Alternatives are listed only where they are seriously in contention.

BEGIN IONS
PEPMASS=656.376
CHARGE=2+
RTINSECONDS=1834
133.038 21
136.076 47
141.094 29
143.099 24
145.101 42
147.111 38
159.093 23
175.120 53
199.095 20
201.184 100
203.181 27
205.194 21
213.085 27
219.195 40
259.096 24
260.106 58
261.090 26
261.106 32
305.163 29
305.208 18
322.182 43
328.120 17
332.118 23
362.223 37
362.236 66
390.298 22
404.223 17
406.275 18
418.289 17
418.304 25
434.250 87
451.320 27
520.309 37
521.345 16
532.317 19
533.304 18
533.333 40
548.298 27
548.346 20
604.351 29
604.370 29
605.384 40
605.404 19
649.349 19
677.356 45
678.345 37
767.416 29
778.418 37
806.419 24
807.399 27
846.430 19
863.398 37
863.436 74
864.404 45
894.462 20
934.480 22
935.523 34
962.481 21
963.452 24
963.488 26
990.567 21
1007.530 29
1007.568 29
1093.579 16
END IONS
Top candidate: [iTRAQ8plex]-LSSDALVFR - 99%
Modifications: an iTRAQ 8-plex tag on the N-terminus
Share of listed intensity explained: 15%
Bond coverage: 6 of 8
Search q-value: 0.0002
Observed mass: 1310.737 Da
Matched peaks:
| m/z | ion |
|---|---|
| 175.120 | y1 |
| 305.163 | y2-NH3 |
| 322.182 | y2 |
| 390.298 | a1 |
| 404.223 | y7 2+ |
| 418.304 | b1 |
| 605.384 | y5 |
| 778.418 | b5 |
| 894.462 | y8 |
| 990.567 | b7 |

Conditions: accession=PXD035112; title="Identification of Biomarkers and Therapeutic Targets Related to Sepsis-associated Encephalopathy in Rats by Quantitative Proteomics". Organism: Rattus norvegicus. Whole brains (3 pooled per tube) lysed in SDS buffer, reduced, alkylated, trypsin digested, iTRAQ 8-plex labelled, high-pH reversed-phase fractionated into 12 fractions, nano-LC C18 with data-dependent acquisition on a TripleTOF 5600. Sample details: strain: Sprague-Dawley; material: whole brain tissue; time: 24 h after surgery; mixed groups: cecal ligation and puncture sepsis and sham surgery. Peptides were produced with trypsin as the protease. Instrument for these spectra: TripleTOF 5600.